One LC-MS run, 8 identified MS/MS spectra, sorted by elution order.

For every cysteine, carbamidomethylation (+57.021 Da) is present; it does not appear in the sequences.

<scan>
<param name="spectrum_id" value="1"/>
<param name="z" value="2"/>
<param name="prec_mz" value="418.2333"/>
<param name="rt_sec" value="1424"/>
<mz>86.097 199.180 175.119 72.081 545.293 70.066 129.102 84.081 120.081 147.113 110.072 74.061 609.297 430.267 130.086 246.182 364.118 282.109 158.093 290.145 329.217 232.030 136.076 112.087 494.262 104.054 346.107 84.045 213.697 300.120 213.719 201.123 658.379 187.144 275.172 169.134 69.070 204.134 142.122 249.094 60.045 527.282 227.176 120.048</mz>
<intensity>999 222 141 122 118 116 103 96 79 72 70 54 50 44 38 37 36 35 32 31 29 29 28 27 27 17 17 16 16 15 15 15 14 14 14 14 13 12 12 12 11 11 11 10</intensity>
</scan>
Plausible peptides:
- LIDTM(+15.99)VK | fairly high, 95%
Identified fragments: 147.113 is y1, 246.182 is y2, 494.262 is y4, 609.297 is y5, 227.176 is b2, 129.102 is y1-H2O, 130.086 is y1-NH3, 329.217 is y3-CH4SO, 430.267 is y4-CH4SO, 545.293 is y5-CH4SO, 658.379 is y6-CH4SO, 199.180 is a2, 346.107 is internal DTM(+15.99)-H2O, 364.118 is internal DTM(+15.99), 72.081 is immonium V, 74.061 is immonium T, 84.081 is immonium K-NH3, 86.097 is immonium L/I, 104.054 is immonium M

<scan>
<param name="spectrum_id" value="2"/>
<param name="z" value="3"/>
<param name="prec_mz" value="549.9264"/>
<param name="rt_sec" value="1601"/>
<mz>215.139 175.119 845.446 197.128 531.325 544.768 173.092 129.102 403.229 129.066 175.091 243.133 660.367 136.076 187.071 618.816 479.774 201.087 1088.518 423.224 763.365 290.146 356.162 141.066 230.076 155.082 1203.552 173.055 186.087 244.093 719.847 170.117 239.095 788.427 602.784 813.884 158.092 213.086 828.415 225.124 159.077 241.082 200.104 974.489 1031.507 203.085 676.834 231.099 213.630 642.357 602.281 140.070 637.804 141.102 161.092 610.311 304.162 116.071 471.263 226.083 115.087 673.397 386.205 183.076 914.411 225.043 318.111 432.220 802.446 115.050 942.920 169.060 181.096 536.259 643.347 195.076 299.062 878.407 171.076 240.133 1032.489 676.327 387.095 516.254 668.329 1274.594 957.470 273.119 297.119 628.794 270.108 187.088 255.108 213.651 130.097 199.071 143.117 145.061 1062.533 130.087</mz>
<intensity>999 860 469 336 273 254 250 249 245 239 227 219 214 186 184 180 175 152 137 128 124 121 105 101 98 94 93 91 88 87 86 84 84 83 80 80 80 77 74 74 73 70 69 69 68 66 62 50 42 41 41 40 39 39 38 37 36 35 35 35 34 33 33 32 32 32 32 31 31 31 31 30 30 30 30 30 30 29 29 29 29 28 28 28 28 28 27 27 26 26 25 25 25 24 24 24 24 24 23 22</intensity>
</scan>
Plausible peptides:
- EIMADGGEGQEKLDR | high, 99%
Protein: phosphoenolpyruvate--protein phosphotransferase (SAMN04488557_3643, A0A1I7NUA9); Residues: 26-40
Identified fragments: 175.119 is y1, 290.146 is y2, 403.229 is y3, 531.325 is y4, 660.367 is y5, 788.427 is y6, 845.446 is y7, 423.224 is y7++, 974.489 is y8, 1031.507 is y9, 516.254 is y9++, 1088.518 is y10, 544.768 is y10++, 1203.552 is y11, 602.281 is y11++, 1274.594 is y12, 637.804 is y12++, 243.133 is b2, 158.092 is y1-NH3, 273.119 is y2-NH3, 386.205 is y3-NH3, 642.357 is y5-H2O, 643.347 is y5-NH3, 828.415 is y7-NH3, 957.470 is y8-NH3, 536.259 is y10-NH3++, 628.794 is y12-H2O++, 225.124 is b2-H2O, 356.162 is b3-H2O, 215.139 is a2, 115.050 is internal GG, 145.061 is internal DG-CO, 159.077 is internal AD-CO, 173.055 is internal DG, 175.091 is internal MA-CO, 186.087 is internal GQ, 187.071 is internal AD, 203.085 is internal MA, 230.076 is internal DGG, 244.093 is internal ADG, 318.111 is internal MAD

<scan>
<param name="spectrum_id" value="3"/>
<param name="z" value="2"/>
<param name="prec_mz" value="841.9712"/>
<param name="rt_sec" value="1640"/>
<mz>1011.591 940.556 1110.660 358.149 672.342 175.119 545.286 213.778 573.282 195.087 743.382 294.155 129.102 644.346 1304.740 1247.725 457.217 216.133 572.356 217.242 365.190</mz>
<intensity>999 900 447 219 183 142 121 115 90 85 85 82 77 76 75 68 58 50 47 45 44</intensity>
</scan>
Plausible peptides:
- SKYGHVAPATVGVIQR | high, 99%
Protein: Helicase HerA-like C-terminal domain-containing protein (SAMN04488557_0730, A0A1I7MY10); Residues: 201-216
Identified fragments: 175.119 is y1, 572.356 is y5, 940.556 is y9, 1011.591 is y10, 1110.660 is y11, 1247.725 is y12, 1304.740 is y13, 216.133 is b2, 573.282 is b5, 672.342 is b6, 743.382 is b7, 545.286 is a5, 644.346 is a6, 195.087 is internal GH, 294.155 is internal GHV, 358.149 is internal YGH, 365.190 is internal GHVA, 457.217 is internal YGHV

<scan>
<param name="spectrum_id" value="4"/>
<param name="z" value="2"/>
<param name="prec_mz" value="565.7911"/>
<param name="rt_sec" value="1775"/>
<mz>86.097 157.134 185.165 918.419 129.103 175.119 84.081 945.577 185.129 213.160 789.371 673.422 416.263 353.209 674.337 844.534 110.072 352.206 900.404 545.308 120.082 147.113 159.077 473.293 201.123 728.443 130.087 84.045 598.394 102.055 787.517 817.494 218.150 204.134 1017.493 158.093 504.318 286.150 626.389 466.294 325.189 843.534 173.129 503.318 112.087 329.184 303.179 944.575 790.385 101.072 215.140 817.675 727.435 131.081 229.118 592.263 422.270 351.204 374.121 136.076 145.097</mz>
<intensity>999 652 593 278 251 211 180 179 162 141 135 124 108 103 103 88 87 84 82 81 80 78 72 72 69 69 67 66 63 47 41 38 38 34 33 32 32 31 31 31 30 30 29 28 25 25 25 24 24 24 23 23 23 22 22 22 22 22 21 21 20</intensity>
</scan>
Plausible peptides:
- LVEDEELQR | high, 99%
Identified fragments: 175.119 is y1, 303.179 is y2, 416.263 is y3, 545.308 is y4, 674.337 is y5, 789.371 is y6, 918.419 is y7, 1017.493 is y8, 213.160 is b2, 158.093 is y1-NH3, 286.150 is y2-NH3, 900.404 is y7-H2O, 185.165 is a2, 201.123 is internal VE-CO, 229.118 is internal VE, 374.121 is internal EDE, 84.045 is immonium E-H2O, 86.097 is immonium L/I, 101.072 is immonium Q, 102.055 is immonium E, 112.087 is immonium R-NH3

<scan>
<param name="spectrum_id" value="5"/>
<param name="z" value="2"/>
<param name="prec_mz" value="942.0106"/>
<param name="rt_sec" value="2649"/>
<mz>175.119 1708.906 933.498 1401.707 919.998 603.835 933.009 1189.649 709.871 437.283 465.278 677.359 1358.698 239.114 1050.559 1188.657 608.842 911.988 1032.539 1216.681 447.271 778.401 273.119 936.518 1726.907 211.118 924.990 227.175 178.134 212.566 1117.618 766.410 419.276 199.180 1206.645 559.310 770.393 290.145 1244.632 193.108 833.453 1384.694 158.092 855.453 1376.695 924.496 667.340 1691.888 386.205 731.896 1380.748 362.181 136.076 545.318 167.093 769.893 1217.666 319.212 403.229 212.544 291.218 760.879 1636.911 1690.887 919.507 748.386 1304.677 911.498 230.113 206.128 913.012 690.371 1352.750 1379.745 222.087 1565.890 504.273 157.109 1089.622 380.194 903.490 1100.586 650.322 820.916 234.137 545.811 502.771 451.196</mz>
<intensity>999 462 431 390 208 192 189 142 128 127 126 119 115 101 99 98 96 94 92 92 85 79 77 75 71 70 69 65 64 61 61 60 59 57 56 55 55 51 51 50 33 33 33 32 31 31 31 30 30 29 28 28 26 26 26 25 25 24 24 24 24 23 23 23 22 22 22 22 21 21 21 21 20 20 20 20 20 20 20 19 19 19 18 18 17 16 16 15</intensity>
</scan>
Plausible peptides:
- LLTHPDRNGIVYTLDR | high, 99%
Identified fragments: 175.119 is y1, 290.145 is y2, 403.229 is y3, 504.273 is y4, 667.340 is y5, 766.410 is y6, 936.518 is y8, 1050.559 is y9, 1206.645 is y10, 603.835 is y10++, 709.871 is y12++, 778.401 is y13++, 227.175 is b2, 465.278 is b4, 677.359 is b6, 833.453 is b7, 502.771 is b9++, 1117.618 is b10, 559.310 is b10++, 1216.681 is b11, 608.842 is b11++, 1379.745 is b12, 690.371 is b12++, 1708.906 is b15, 157.109 is y1-H2O, 158.092 is y1-NH3, 273.119 is y2-NH3, 386.205 is y3-NH3, 650.322 is y5-NH3, 748.386 is y6-H2O, 1032.539 is y9-H2O, 1188.657 is y10-H2O, 1189.649 is y10-NH3, 1304.677 is y11-NH3, 1401.707 is y12-NH3, 769.893 is y13-NH3++, 447.271 is b4-H2O, 1100.586 is b10-NH3, 731.896 is b13-H2O++, 1690.887 is b15-H2O, 1691.888 is b15-NH3, 199.180 is a2, 437.283 is a4, 1089.622 is a10, 933.009 is prec-H2O++, 933.498 is prec-NH3++, 211.118 is internal TH-CO, 239.114 is internal TH, 451.196 is internal THPD, 136.076 is immonium Y, 1380.748 is b12 13C

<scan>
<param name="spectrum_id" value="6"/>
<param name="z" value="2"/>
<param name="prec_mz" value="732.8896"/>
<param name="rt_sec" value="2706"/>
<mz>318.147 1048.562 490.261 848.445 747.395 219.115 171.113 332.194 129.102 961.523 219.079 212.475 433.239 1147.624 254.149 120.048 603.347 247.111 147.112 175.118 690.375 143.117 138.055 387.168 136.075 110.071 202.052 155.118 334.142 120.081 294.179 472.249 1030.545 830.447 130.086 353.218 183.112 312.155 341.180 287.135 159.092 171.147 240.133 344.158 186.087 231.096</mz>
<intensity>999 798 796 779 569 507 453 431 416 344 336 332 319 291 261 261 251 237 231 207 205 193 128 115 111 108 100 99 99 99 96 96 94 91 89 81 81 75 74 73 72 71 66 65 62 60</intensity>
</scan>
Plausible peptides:
- VAM(+15.99)VSLTGSIGTGQK | high, 99%
Protein: Aminobutyraldehyde dehydrogenase (SAMN04488557_2568, A0A1I7NL48); Residues: 218-232
Identified fragments: 147.112 is y1, 332.194 is y3, 433.239 is y4, 490.261 is y5, 603.347 is y6, 690.375 is y7, 747.395 is y8, 848.445 is y9, 961.523 is y10, 1048.562 is y11, 1147.624 is y12, 171.113 is b2, 318.147 is b3, 129.102 is y1-H2O, 130.086 is y1-NH3, 472.249 is y5-H2O, 1030.545 is y11-H2O, 254.149 is b3-CH4SO, 353.218 is b4-CH4SO, 143.117 is a2, 186.087 is internal GQ, 219.079 is internal AM(+15.99), 219.115 is internal M(+15.99)V-CO, 247.111 is internal M(+15.99)V, 287.135 is internal TGQ, 334.142 is internal M(+15.99)VS, 344.158 is internal GTGQ

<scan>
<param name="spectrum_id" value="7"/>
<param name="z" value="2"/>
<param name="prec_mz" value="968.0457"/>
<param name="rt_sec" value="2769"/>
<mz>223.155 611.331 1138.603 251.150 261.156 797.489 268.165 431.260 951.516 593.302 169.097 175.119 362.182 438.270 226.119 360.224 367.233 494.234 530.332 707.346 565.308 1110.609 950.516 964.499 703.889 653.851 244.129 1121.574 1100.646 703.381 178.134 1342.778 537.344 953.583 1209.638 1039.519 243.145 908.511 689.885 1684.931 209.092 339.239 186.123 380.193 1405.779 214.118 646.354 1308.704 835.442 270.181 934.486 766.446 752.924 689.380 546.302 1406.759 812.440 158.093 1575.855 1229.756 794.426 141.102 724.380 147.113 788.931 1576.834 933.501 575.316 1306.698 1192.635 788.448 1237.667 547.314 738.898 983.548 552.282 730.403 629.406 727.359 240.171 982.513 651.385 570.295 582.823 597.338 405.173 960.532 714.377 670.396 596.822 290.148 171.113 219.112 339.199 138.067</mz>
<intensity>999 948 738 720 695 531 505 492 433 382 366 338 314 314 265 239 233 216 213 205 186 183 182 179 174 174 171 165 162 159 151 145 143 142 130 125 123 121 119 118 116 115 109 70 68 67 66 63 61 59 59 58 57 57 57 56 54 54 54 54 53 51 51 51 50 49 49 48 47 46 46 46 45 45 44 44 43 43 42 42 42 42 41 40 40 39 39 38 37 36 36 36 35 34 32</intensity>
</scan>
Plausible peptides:
- HIENVNKFGVPAVVAVNK | high, 99%
Identified fragments: 147.113 is y1, 261.156 is y2, 360.224 is y3, 431.260 is y4, 530.332 is y5, 629.406 is y6, 797.489 is y8, 953.583 is y10, 1100.646 is y11, 1342.778 is y13, 1684.931 is y16, 251.150 is b2, 380.193 is b3, 494.234 is b4, 593.302 is b5, 707.346 is b6, 835.442 is b7, 982.513 is b8, 1039.519 is b9, 1138.603 is b10, 1306.698 is b12, 653.851 is b12++, 1405.779 is b13, 703.381 is b13++, 752.924 is b14++, 1575.855 is b15, 788.448 is b15++, 243.145 is y2-H2O, 244.129 is y2-NH3, 362.182 is b3-H2O, 964.499 is b8-H2O, 1121.574 is b10-NH3, 223.155 is a2, 565.308 is a5, 1110.609 is a10, 141.102 is internal PA-CO, 169.097 is internal PA, 171.113 is internal AV, 186.123 is internal NV-CO, 214.118 is internal NV, 268.165 is internal VPA, 270.181 is internal AVV, 367.233 is internal VPAV, 438.270 is internal PAVVA, 703.889 is b13++ 13C

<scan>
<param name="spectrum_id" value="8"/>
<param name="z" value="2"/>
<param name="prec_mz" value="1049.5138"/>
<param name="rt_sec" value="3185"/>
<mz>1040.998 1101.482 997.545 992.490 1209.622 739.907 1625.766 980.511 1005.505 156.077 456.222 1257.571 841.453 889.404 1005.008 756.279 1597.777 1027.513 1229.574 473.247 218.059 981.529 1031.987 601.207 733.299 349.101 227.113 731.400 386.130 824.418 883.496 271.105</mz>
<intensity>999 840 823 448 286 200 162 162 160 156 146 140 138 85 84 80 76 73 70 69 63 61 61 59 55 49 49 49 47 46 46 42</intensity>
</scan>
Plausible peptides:
- GCMAAELRPDGVPTGLPSRN | fairly high, 90%
Identified fragments: 473.247 is y4, 841.453 is y8, 997.545 is y10, 1209.622 is y12, 739.907 is y14++, 218.059 is b2, 349.101 is b3, 733.299 is b7, 889.404 is b8, 1101.482 is b10, 1257.571 is b12, 1625.766 is b16, 456.222 is y4-NH3, 980.511 is y10-NH3, 731.400 is y14-NH3++, 1229.574 is a12, 1597.777 is a16, 1040.998 is prec-NH3++

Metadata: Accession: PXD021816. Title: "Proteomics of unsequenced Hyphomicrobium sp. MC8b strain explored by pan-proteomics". Sample organism: Hyphomicrobium sp. MC8b. Differential label-free shotgun proteomics of the unsequenced dichloromethane-degrading bacterium Hyphomicrobium sp. MC8b grown with dichloromethane or methanol as sole carbon source (five biological replicates each in the study), searched against a pan-proteome database of 13 Hyphomicrobium genomes. The aim was to identify proteins needed for dichloromethane degradation, notably the DcmA dehalogenase. The sample: strain: MC8b; material: cells; medium: mineral minimal medium; time: exponential phase; genome: PRJEB40967. Protease: trypsin. Acquisition was done on Q Exactive HF.